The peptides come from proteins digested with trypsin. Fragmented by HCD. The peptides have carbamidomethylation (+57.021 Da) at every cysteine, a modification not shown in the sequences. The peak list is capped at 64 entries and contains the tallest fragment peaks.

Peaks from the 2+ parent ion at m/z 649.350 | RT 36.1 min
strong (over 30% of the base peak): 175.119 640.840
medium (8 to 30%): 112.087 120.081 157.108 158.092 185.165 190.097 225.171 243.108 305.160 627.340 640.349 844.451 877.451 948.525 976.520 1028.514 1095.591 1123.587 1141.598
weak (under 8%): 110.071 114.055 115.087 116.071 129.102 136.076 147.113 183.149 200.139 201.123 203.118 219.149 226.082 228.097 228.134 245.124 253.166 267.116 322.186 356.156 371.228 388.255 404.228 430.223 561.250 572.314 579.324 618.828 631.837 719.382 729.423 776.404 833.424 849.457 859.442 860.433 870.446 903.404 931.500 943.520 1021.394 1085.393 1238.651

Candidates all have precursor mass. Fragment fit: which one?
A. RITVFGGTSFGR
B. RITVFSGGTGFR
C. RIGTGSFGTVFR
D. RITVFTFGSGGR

Answer: C
b and y ions that find a matching peak: 4 for A, 6 for B, 12 for C and 4 for D.

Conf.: 0.90
Fragment ions: 175.12 y1 +R; 322.19 y2 +F; 579.32 y5 +GTV; 870.45 y8 +GSF; 1028.51 y10 +GT; 1141.60 y11 +I; 572.31 b6; 719.38 b7 +F; 776.40 b8 +G; 877.45 b9 +T; 976.52 b10 +V; 1123.59 b11 +F; 157.11 y1-H2O; 158.09 y1-NH3; 305.16 y2-NH3; 404.23 y3-NH3; 253.17 b2-NH3; 859.44 b9-H2O; 430.22 b9-H2O++; 849.46 a9; 948.53 a10; 1095.59 a11; 640.35 prec-H2O++; 640.84 prec-NH3++; 201.12 internal TV; 112.09 imm R-NH3; 120.08 imm F